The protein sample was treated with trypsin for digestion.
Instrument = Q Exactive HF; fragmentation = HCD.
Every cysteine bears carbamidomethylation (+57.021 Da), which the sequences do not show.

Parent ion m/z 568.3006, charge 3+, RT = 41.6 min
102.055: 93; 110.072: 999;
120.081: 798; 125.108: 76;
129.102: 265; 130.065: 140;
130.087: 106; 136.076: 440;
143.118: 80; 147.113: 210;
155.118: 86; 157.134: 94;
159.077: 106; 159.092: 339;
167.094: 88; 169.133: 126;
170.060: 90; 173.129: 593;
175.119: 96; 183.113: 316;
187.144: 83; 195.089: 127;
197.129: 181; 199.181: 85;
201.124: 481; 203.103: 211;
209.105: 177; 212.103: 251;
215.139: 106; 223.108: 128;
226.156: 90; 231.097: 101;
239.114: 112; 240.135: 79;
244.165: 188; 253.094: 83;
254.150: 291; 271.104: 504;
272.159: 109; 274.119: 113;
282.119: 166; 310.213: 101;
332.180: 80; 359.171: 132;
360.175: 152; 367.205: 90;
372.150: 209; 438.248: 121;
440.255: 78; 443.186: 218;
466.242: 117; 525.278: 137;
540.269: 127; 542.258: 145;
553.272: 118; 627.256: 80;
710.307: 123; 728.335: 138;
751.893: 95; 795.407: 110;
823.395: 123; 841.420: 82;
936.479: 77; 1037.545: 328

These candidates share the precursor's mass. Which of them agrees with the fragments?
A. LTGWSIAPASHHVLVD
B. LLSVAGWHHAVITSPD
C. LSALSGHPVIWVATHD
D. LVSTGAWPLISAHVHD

LSALSGHPVIWVATHD, candidate C. The matched b and y ions number 3 for A, 2 for B, 11 for C and 2 for D.

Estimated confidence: 99%
Matched peaks: Imm-H 110.07; int(SA) 159.08; Imm-W 159.09; int(GH-CO) 167.09; int(PV-CO) 169.13; a2 173.13; b2-H2O 183.11; int(GH) 195.09; int(PV) 197.13; b2 201.12; int(TH) 239.11; a3 244.17; y2-H2O 253.09; b3-H2O 254.15; y2 271.10; b3 272.16; int(SGH) 282.12; int(PVI) 310.21; y3 372.15; y4 443.19; y5 542.26; y6 728.34; y14^2+ 751.89; y15^2+ 795.41; y7 841.42; y9 1037.55